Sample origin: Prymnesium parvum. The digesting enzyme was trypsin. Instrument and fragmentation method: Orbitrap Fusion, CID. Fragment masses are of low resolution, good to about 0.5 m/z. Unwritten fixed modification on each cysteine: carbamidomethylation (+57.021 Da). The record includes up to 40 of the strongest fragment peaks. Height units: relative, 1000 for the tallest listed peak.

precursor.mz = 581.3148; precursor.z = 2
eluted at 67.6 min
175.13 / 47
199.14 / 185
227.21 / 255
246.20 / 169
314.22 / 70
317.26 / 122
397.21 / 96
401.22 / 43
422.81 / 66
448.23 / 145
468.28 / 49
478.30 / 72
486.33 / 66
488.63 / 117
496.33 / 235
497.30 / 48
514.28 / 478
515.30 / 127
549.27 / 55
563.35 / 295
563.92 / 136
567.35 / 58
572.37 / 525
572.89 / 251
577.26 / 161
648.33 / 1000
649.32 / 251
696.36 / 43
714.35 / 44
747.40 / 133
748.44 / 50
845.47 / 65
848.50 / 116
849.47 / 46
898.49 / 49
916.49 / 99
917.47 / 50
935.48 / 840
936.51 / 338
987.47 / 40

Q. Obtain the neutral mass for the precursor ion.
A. (m/z − 1.00728) × 2 = 1160.615 Da.

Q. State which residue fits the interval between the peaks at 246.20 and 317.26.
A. Peak-to-peak difference 71.06; matches alanine (A), residue mass 71.04.

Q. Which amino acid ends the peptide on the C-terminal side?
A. That is arginine (R).

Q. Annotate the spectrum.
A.
648.33 y6
935.48 y9
572.37 prec-H2O++
514.28 b5
936.51 y9 13C
227.21 b2
649.32 y6 13C
496.33 b5-H2O
199.14 a2
246.20 y2
577.26 y5
448.23 y4
747.40 y7
515.30 b5 13C
317.26 y3
848.50 y8
916.49 b9
397.21 b4-H2O
314.22 b3
486.33 a5
845.47 b8
567.35 b6-H2O
748.44 y7 13C
468.28 y9++
898.49 b9-H2O
497.30 b5-H2O 13C
175.13 y1
849.47 y8 13C
714.35 b7
696.36 b7-H2O
987.47 b10

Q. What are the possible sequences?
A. ILSTVAEMAAR
Assignment confidence: firm, 99%

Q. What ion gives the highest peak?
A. The peak at m/z 648.33 comes from y6, that is, the last 6 residues (AEMAAR), charge 1+.